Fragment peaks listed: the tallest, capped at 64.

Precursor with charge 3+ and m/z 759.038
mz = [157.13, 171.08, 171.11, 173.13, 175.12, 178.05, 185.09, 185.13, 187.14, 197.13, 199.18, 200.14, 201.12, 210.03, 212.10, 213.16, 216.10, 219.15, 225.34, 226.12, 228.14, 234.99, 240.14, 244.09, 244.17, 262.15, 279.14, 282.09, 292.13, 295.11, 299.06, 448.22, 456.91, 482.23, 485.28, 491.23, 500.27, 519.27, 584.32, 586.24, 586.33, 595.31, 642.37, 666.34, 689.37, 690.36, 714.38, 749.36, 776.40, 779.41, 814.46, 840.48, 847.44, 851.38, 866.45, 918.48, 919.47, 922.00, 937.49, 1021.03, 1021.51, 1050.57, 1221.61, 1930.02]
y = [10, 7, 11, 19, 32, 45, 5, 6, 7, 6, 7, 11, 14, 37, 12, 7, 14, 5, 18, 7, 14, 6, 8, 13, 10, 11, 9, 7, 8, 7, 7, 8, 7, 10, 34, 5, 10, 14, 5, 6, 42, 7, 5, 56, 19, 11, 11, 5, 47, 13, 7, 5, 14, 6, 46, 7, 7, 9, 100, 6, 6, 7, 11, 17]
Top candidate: YQKGEETSTNSIASIFAWSR, probability 99%
Mods: none
Formula: C100H151N27O34
Share of listed intensity explained: 32%
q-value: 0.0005
Organism: Saccharomyces cerevisiae
Order taken from the database: Y1-Q2, K3-S11
Ion assignments: 175.12 [y1], 262.15 [y2], 292.13 [b2], 448.22 [y3], 519.27 [y4], 666.34 [y5], 779.41 [y6], 866.45 [y7], 919.47 [y8-H2O], 937.49 [y8], 1050.57 [y9]

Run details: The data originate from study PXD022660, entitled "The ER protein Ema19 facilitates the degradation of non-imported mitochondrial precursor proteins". Species listed for the study: Chlamydomonas reinhardtii and Saccharomyces cerevisiae. Conditions of this sample: material: cell lysate; medium: full medium with 2% glucose; extract: GFP-Trap co-immunoprecipitation, on-bead tryptic digest. enzyme=trypsin. Spectra from Q Exactive HF. Where isotope peaks gave a fragment's charge, it was converted to its singly charged m/z.